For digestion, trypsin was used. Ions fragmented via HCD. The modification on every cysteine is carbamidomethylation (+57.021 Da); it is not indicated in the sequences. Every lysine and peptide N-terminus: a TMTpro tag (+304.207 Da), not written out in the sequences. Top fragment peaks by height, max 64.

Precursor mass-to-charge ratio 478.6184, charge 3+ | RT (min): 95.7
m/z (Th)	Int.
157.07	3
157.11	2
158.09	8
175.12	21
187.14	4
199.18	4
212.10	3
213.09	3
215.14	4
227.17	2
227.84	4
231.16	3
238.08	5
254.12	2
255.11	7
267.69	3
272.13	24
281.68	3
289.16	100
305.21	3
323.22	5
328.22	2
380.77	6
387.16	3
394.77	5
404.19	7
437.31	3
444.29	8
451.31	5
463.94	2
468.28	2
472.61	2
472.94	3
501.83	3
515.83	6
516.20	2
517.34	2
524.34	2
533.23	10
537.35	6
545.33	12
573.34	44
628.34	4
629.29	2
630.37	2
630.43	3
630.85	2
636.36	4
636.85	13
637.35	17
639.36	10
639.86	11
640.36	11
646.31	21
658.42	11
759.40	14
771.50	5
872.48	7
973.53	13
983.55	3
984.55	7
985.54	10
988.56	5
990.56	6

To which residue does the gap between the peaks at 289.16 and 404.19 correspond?
The interval measures 115.03 and matches aspartate (D), residue mass 115.03.

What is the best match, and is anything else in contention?
RTIIIEDNR
ID confidence: 99%

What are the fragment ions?
175.12: y1 | 289.16: y2 | 404.19: y3 | 533.23: y4 | 646.31: y5 | 759.40: y6 | 872.48: y7 | 973.53: y8 | 231.16: b1²⁺ | 281.68: b2²⁺ | 394.77: b4²⁺ | 451.31: b5²⁺ | 515.83: b6²⁺ | 573.34: b7²⁺ | 630.37: b8²⁺ | 157.11: y1-H2O | 158.09: y1-NH3 | 272.13: y2-NH3 | 387.16: y3-NH3 | 516.20: y4-NH3 | 629.29: y5-NH3 | 545.33: b2-NH3 | 658.42: b3-NH3 | 771.50: b4-NH3 | 472.61: precursor-H2O³⁺ | 472.94: precursor-NH3³⁺ | 187.14: int(TI-CO) | 199.18: int(II-CO) | 215.14: int(TI) | 227.17: int(II) | 328.22: int(TII) | 305.21: cleaved tag

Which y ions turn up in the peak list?
y1, y2, y3, y4, y5, y6, y7 and y8.

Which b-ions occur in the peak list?
b1, b2, b4, b5, b6, b7 and b8.